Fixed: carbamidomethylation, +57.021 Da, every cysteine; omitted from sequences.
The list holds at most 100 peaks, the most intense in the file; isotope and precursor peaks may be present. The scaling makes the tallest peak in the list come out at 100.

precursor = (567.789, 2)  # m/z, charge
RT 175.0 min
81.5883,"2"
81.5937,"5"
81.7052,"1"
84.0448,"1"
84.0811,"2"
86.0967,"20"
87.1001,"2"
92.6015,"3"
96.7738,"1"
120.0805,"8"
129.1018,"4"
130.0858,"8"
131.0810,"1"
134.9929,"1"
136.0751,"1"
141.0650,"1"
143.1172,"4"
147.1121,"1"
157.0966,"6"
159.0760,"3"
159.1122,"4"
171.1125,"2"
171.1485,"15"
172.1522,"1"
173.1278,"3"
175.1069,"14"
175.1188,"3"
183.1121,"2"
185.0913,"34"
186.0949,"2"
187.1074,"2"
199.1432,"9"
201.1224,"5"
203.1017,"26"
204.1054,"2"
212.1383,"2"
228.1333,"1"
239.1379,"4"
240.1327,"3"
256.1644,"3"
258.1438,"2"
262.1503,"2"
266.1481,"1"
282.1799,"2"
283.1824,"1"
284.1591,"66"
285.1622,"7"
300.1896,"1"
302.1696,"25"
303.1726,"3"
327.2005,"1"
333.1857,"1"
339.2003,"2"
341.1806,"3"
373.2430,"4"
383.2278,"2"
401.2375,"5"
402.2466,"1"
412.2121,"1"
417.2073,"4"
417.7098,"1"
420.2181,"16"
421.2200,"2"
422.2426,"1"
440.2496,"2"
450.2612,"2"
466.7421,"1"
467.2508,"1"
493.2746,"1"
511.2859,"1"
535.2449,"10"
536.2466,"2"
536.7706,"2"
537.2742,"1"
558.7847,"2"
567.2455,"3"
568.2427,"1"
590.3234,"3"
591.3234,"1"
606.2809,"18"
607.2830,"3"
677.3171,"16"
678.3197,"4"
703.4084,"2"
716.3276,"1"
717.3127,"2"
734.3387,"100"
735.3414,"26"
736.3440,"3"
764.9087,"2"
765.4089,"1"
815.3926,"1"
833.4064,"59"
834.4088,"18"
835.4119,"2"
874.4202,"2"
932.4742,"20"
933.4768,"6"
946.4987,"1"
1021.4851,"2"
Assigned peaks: y1 +R at 175.1188; y2 +S at 262.1503; y3 +A at 333.1857; y4 +S at 420.2181; y5 +D at 535.2449; y6 +A at 606.2809; y7 +A at 677.3171; y8 +G at 734.3387; y9 +V at 833.4064; y9(2+) at 417.2073; y10 +V at 932.4742; y10(2+) at 466.7421; b2 +TT at 203.1017; b3 +V at 302.1696; b4 +V at 401.2375; y8-18 at 716.3276; y8-17 at 717.3127; y9-18 at 815.3926; b2-18 at 185.0913; b3-18 at 284.1591; b4-18 at 383.2278; b5-18 at 440.2496; b6-18 at 511.2859; a2 at 175.1069; a4 at 373.2430; precursor-18(2+) at 558.7847; VG-28 internal at 129.1018; SA-28 internal at 131.0810; SA-18 internal at 141.0650; VG internal at 157.0966; SA internal at 159.0760; VV-28 internal at 171.1485; TV-28 internal at 173.1278; TV-18 internal at 183.1121; VV internal at 199.1432; TV internal at 201.1224; VGA internal at 228.1333; VVG internal at 256.1644; TVV-18 internal at 282.1799; TVV internal at 300.1896; VVGA internal at 327.2005; VV-28 internal isotope at 172.1522; b2-18 isotope at 186.0949; b2 isotope at 204.1054; b3-18 isotope at 285.1622; b3 isotope at 303.1726; y9(2+) isotope at 417.7098; y4 isotope at 421.2200; y5 isotope at 536.2466; y6 isotope at 607.2830; y7 isotope at 678.3197; y8 isotope at 735.3414; y8 2nd isotope at 736.3440; y9 isotope at 834.4088; y9 2nd isotope at 835.4119; y10 isotope at 933.4768
Peptide matches:
* TTVVGAADSASR	confident
Modified residues: none; Theoretical neutral mass: 1133.5677 Da; Matched intensity: 83%; Specificity: one end was not made by the enzyme; Order not fixed by the main ion series: none

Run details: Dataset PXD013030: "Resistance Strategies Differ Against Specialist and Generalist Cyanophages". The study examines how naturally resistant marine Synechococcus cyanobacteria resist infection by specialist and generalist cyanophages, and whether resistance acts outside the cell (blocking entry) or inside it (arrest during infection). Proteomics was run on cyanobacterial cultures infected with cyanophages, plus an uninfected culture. Recorded for this sample: organism: Synechococcus; treatment: cyanophage infection. enzyme=trypsin. Setup: Q Exactive, HCD.